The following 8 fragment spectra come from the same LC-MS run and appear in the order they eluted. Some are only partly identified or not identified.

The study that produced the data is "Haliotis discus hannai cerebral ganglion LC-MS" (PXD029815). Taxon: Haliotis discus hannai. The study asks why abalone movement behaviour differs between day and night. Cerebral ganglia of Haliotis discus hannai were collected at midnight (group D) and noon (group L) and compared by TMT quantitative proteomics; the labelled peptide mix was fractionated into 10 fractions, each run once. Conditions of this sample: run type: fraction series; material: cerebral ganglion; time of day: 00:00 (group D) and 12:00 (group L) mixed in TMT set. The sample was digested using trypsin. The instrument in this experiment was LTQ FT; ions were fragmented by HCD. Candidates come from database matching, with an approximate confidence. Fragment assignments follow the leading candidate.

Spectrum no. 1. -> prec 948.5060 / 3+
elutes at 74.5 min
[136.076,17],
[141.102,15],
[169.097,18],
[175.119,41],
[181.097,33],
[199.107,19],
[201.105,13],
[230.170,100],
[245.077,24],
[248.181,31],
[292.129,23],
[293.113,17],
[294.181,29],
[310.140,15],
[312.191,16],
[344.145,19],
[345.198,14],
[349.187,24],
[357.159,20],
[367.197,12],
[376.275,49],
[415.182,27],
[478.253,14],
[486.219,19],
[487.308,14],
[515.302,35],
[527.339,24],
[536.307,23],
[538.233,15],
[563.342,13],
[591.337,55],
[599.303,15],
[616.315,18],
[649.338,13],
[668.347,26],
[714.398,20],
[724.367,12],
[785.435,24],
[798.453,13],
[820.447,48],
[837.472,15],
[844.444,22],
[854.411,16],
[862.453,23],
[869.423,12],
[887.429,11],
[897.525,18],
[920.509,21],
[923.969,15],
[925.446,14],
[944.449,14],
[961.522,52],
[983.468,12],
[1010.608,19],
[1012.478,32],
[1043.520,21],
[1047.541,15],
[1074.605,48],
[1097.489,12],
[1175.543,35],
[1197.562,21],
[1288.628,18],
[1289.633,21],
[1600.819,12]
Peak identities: 230.170 [intact tag]; 591.337 [b3]; 961.522 [b7]; 1074.605 [b8]; 175.119 [y1]; 1175.543 [y11]; 1012.478 [y10]; 294.181 [PTI-H2O internal]; 668.347 [y6]; 527.339 [b3-CH4SO]; 862.453 [b6]; 844.444 [b6-H2O]; 1289.633 [y12 M+1]; 1010.608 [b8-CH4SO]; 897.525 [b7-CH4SO]; 1288.628 [y12]; 136.076 [imm. Y]; 854.411 [y8]; 312.191 [PTI internal]; 925.446 [y9]; 478.253 [b2]; 798.453 [b6-CH4SO]; 563.342 [a3]; 367.197 [PAPT internal]
Leading candidate: (tmt)-TM(ox)IPSSVIPAPTIIYSAGEGHALDR at M+2 - 0.99
Mods: a TMT 6/10/11-plex tag on the N-terminus and oxidation on M2; Residues whose order the peaks leave open: T1-M2, P4-S6, P9-I13, G18-E19, G20-D24

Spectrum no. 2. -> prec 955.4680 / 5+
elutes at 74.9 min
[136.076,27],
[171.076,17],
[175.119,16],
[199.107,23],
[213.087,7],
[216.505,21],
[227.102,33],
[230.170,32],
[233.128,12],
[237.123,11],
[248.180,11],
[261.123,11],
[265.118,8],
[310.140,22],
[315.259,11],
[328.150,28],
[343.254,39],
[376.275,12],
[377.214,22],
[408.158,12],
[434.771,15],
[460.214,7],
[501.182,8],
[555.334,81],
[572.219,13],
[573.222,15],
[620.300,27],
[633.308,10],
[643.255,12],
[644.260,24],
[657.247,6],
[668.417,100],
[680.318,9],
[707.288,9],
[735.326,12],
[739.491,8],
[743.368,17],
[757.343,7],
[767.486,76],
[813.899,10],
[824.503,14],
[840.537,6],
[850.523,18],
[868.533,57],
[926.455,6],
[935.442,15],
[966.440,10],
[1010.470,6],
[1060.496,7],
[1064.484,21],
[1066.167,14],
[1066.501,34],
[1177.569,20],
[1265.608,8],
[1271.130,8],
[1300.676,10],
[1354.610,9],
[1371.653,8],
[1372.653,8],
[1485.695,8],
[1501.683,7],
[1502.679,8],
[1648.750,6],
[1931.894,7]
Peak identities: 668.417 [b4]; 555.334 [b3]; 767.486 [b5]; 868.533 [b6]; 343.254 [b1]; 1066.501 [y25+++ M+1]; 227.102 [PE internal]; 230.170 [intact tag]; 328.150 [TPE internal]; 136.076 [imm. Y]; 620.300 [y5]; 199.107 [TP internal]; 377.214 [y3]; 310.140 [TPE-H2O internal]; 1064.484 [y9]; 1177.569 [y10]; 850.523 [b6-H2O]; 175.119 [y1]; 935.442 [y8]; 1066.167 [y25+++]; 735.326 [y6]; 315.259 [a1]; 237.123 [TY-CO internal]; 966.440 [y16++]; 1354.610 [y12-NH3]; 707.288 [PETYTD internal]; 1485.695 [y13]; 1372.653 [y12 M+1]; 1371.653 [y12]; 265.118 [TY internal]; 739.491 [a5]; 213.087 [PD internal]; 1931.894 [y16]; 657.247 [PSDNQD internal]; 840.537 [a6]; 1648.750 [y14]
Leading candidate: (tmt)-LPDLVTPETYTDPSDNQDK(tmt)HNPWYNGHIETVDQDTTR at M+3 - 0.75 or (tmt)-LPDLVTPETYTDPSDNQDK(tmt)HN(deam)PWYNGHIETVDQDTTR at M+2 - 0.10 or something unlisted - 0.15
Deamidation and a 13C precursor both add about 1 Da.

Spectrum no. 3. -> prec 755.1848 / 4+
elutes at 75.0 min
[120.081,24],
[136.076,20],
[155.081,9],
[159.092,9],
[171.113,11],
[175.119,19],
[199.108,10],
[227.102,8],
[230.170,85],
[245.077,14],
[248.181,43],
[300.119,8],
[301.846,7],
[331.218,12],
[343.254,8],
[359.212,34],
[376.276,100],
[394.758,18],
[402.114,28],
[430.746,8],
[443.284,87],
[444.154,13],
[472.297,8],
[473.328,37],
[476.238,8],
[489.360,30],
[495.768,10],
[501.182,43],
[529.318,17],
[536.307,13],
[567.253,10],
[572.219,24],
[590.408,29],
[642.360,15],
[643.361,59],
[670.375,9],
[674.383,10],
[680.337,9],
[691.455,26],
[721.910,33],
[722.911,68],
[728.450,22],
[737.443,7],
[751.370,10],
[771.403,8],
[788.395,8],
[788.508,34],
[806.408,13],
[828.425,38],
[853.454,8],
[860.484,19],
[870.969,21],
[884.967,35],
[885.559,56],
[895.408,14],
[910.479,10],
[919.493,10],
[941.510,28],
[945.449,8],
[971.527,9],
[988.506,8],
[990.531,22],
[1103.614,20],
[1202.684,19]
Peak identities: 376.276 [y1]; 443.284 [y6++]; 230.170 [intact tag]; 885.559 [y6]; 828.425 [b15++]; 884.967 [b16++]; 788.508 [y5]; 489.360 [y2]; 590.408 [y3]; 941.510 [b17++]; 691.455 [y4]; 990.531 [b8]; 1103.614 [b9]; 1202.684 [b10]; 394.758 [y5++]; 806.408 [b6]; 331.218 [b1]; 171.113 [GI internal]; 919.493 [b7]; 199.108 [PT internal]; 670.375 [b11++]; 771.403 [b13++]; 788.395 [b6-H2O]
Leading candidate: (tmt)-TSASETLALVHSDGGILHIPPTTIK(tmt) at M+1 - 0.99
Mods: a TMT 6/10/11-plex tag on the N-terminus and a TMT 6/10/11-plex tag on K25; Residues whose order the peaks leave open: S2-T6, S12-D13, H18-I19

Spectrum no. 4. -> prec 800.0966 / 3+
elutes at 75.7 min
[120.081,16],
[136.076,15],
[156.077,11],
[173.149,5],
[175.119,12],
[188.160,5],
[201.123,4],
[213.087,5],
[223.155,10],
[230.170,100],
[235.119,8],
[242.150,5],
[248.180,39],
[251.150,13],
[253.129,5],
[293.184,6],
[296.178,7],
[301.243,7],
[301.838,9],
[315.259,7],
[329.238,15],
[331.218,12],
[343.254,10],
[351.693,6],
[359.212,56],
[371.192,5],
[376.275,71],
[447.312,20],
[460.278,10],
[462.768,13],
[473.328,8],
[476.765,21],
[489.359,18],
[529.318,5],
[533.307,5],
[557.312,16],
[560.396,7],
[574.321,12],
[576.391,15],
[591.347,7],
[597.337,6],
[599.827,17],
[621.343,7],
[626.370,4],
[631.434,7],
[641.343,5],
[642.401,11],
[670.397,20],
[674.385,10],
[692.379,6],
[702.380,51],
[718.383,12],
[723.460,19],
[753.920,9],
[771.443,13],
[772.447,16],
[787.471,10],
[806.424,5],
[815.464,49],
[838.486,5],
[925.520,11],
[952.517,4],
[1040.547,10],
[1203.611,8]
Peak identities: 230.170 [intact tag]; 376.275 [y1]; 702.380 [b4]; 815.464 [b5]; 476.765 [b6++]; 723.460 [y4]; 489.359 [y2]; 120.081 [imm. F]; 576.391 [y3]; 136.076 [imm. Y]; 329.238 [b1]; 574.321 [b3]; 925.520 [y6]; 674.385 [a4]; 1040.547 [y7]; 460.278 [b2]; 787.471 [a5]; 1203.611 [y8]; 301.243 [a1]; 597.337 [b8++]; 838.486 [y5]; 533.307 [b7++]; 952.517 [b6]
Leading candidate: (tmt)-VMNQLHLQYDSDFSLK(tmt) at M+2 - 0.99
Mods: a TMT 6/10/11-plex tag on the N-terminus and a TMT 6/10/11-plex tag on K16; Residues whose order the peaks leave open: none

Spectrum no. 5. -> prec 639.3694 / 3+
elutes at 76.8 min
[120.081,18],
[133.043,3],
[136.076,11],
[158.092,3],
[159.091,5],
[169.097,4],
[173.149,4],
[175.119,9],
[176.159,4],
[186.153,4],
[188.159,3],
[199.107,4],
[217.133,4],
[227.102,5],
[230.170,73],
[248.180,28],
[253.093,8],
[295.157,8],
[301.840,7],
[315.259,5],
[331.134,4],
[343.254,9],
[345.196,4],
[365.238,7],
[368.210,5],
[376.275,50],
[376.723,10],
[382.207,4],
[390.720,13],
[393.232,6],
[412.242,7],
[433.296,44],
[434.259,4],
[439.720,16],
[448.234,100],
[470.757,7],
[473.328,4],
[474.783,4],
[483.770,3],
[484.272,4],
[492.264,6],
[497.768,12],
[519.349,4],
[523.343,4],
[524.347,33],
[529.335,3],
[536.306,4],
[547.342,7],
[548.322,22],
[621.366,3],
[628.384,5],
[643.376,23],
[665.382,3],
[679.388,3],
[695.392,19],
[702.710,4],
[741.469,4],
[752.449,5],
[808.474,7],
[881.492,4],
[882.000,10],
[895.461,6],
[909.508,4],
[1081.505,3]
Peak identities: 448.234 [b5++]; 230.170 [intact tag]; 376.275 [y1]; 433.296 [y2]; 643.376 [b3]; 548.322 [y3]; 695.392 [y4]; 120.081 [imm. F]; 439.720 [b5-NH3++]; 390.720 [b4++]; 497.768 [b6++]; 343.254 [b1]; 253.093 [HD internal]; 808.474 [y5]; 895.461 [b5]; 315.259 [a1]; 159.091 [imm. W]; 382.207 [b4-NH3++]; 529.335 [b2]
Leading candidate: (tmt)-IWNHDVILFN(deam)GK(tmt) at M+1 - 0.90
Mods: a TMT 6/10/11-plex tag on the N-terminus, deamidation on N10 and a TMT 6/10/11-plex tag on K12; Residues whose order the peaks leave open: none

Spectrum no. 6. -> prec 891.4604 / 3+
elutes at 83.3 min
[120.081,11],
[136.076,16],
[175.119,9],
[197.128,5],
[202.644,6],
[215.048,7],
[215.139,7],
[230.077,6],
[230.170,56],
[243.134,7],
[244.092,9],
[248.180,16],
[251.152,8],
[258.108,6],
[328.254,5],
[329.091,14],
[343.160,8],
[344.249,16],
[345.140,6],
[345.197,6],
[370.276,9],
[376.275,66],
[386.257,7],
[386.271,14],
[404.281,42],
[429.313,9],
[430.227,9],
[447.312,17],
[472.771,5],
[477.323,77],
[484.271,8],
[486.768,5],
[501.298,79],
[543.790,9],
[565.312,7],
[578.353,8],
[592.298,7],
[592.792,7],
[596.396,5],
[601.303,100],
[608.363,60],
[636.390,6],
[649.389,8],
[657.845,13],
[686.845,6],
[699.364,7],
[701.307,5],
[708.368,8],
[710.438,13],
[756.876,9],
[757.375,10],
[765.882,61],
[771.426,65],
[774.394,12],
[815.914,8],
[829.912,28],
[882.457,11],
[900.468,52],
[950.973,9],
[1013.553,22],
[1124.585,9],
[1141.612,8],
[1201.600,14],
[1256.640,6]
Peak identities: 601.303 [b8++]; 501.298 [b2]; 477.323 [y2]; 376.275 [y1]; 771.426 [y4]; 765.882 [b11++]; 608.363 [y3]; 230.170 [intact tag]; 900.468 [y5]; 829.912 [b12++]; 1013.553 [y6]; 136.076 [imm. Y]; 386.271 [b1]; 1201.600 [b8]; 657.845 [b9++]; 882.457 [y5-H2O]; 757.375 [b11-NH3++]; 430.227 [b5++]; 244.092 [N(deam)Q internal]; 756.876 [b11-H2O++]; 543.790 [b7++]; 1124.585 [y7-NH3]; 950.973 [b14++]; 1141.612 [y7]; 484.271 [b2-NH3]; 343.160 [IND internal]; 708.368 [b10++]; 251.152 [b2++]; 699.364 [b10-H2O++]; 592.792 [b8-NH3++]; 215.139 [TI internal]; 243.134 [LE internal]; 592.298 [b8-H2O++]; 1256.640 [y8]; 230.077 [ND internal]; 258.108 [QE internal]; 345.140 [TDQ internal]; 197.128 [TI-H2O internal]; 486.768 [b6++]
Leading candidate: (tmt)-RN(deam)QETINDLTDQLEYMTK(tmt) at M+1 - 0.90
Mods: a TMT 6/10/11-plex tag on the N-terminus, deamidation on N2 and a TMT 6/10/11-plex tag on K18; Residues whose order the peaks leave open: Q3-T5

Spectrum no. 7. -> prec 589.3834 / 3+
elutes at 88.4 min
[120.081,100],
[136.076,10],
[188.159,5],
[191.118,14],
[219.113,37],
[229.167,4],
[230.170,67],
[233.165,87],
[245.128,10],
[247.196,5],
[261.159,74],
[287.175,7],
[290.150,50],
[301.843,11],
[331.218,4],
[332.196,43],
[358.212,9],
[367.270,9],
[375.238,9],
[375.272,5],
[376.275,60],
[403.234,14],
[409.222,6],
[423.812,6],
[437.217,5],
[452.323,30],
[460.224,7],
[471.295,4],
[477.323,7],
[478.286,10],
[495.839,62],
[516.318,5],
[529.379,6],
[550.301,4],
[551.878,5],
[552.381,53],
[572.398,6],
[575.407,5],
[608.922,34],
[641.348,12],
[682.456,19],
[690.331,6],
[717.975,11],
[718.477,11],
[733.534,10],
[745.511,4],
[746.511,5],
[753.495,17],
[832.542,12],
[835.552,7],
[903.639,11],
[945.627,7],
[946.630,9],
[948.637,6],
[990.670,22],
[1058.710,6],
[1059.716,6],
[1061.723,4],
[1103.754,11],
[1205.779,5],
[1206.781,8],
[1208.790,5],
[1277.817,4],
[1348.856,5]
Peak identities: 120.081 [imm. F]; 233.165 [a2]; 261.159 [b2]; 230.170 [intact tag]; 495.839 [y5++]; 376.275 [y1]; 552.381 [y6++]; 290.150 [FAA internal]; 332.196 [b3]; 219.113 [FA internal]; 608.922 [y7++]; 452.323 [y4++]; 990.670 [y5]; 682.456 [y8++]; 753.495 [y10++]; 191.118 [FA-CO internal]; 403.234 [b4]; 718.477 [y9++ M+1]; 717.975 [y9++]; 1103.754 [y6]; 903.639 [y4]; 733.534 [y2]; 367.270 [y2++]; 375.238 [a4]; 423.812 [y3++]; 437.217 [FAAF internal]; 550.301 [b5]
Leading candidate: IFAAFLLSGIK(tmt)K(tmt) - 0.99
Mods: a TMT 6/10/11-plex tag on K11 and a TMT 6/10/11-plex tag on K12; Precursor mass error: +0.7 ppm; Residues whose order the peaks leave open: I1-F2

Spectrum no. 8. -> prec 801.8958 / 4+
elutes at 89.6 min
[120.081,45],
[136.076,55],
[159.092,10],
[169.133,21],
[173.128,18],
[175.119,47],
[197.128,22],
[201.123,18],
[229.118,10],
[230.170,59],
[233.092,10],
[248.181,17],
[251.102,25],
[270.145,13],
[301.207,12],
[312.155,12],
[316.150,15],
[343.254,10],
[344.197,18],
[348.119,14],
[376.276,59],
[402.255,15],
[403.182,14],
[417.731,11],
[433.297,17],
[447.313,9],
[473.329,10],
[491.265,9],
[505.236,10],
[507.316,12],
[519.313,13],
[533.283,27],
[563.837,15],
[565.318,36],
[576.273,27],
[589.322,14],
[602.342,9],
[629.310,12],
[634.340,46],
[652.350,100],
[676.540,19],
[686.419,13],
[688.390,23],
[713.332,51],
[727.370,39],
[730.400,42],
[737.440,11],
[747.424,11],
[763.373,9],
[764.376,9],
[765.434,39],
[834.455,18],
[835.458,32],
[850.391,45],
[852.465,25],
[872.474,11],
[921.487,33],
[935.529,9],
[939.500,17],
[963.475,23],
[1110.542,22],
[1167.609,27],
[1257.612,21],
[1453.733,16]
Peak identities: 652.350 [b4]; 230.170 [intact tag]; 136.076 [imm. Y]; 713.332 [y6]; 175.119 [y1]; 634.340 [b4-H2O]; 120.081 [imm. F]; 850.391 [y7]; 727.370 [y12++]; 765.434 [b5]; 565.318 [b3]; 921.487 [b7-H2O]; 835.458 [b6-H2O M+1]; 1167.609 [b9]; 576.273 [y5]; 852.465 [b6]; 251.102 [YS internal]; 963.475 [y8]; 1110.542 [y9]; 197.128 [PV internal]; 169.133 [PV-CO internal]; 1257.612 [y10]; 344.197 [PVF internal]; 173.128 [SI-CO internal]; 834.455 [b6-H2O]; 201.123 [SI internal]; 939.500 [b7]; 1453.733 [y12]; 402.255 [b2]; 316.150 [SLD internal]; 403.182 [SSLD internal]; 301.207 [b1]; 629.310 [y10++]; 312.155 [DPV internal]; 747.424 [b5-H2O]; 737.440 [a5]; 229.118 [LD internal]; 505.236 [y4]; 233.092 [YS-H2O internal]; 491.265 [PVFF internal]
Leading candidate: (tmt)-ATYSISSLDYSAFDPVFFLHHANTDR at M+1 - 0.99
Mods: a TMT 6/10/11-plex tag on the N-terminus; Residues whose order the peaks leave open: L8-D9, Y10-D14, P15-V16, N23-D25